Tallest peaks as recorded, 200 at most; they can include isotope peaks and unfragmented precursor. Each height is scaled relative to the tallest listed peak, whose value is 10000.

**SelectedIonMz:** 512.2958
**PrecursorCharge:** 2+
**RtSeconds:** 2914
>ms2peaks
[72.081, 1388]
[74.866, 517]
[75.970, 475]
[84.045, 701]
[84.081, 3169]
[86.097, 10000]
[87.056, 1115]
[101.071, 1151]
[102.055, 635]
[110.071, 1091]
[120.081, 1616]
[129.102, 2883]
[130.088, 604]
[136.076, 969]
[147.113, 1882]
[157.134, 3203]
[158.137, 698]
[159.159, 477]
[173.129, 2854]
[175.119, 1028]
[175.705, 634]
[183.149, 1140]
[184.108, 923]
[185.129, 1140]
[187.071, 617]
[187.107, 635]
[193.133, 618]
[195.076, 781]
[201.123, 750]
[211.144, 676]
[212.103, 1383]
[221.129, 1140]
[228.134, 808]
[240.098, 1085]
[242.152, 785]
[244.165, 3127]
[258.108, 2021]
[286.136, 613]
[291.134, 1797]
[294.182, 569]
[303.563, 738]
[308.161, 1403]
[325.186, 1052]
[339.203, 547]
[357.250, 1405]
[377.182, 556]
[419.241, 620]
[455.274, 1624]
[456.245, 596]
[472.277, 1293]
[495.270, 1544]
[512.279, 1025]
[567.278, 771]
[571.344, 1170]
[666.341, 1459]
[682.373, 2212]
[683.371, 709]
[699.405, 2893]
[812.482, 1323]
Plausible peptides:
1) NPIQVDLPK (high, 99%)
Mods: none; Molecular formula: C46H78N12O14; Backbone bonds with an ion: 8 of 8; Protein's organism: Bos taurus; Order taken from the database: none
Explained peaks: 147.113 = y1 | 244.165 = y2 | 357.250 = y3 | 472.277 = y4 | 571.344 = y5 | 699.405 = y6 | 812.482 = y7 | 455.274 = y8^2 | 212.103 = b2 | 325.186 = b3 | 129.102 = y1-H2O | 130.088 = y1-NH3 | 682.373 = y6-NH3 | 195.076 = b2-NH3 | 308.161 = b3-NH3 | 87.056 = a1 | 184.108 = a2 | 183.149 = int. PI-CO | 211.144 = int. PI | 228.134 = int. QV | 242.152 = int. IQ | 339.203 = int. PIQ | 456.245 = int. IQVD | 72.081 = Imm-V | 84.045 = Imm-Q-NH3 | 84.081 = Imm-K-NH3 | 86.097 = Imm-L/I | 101.071 = Imm-Q | 683.371 = y6-NH3+i

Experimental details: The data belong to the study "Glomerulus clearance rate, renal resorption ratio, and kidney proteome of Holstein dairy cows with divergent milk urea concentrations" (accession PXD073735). The specimen is from Bos taurus. Experimental condition: strain: German Holstein; material: kidney cortex and medulla; medium: total mixed ration, 15% crude protein. The digesting enzyme was trypsin. MS used: Q Exactive HF.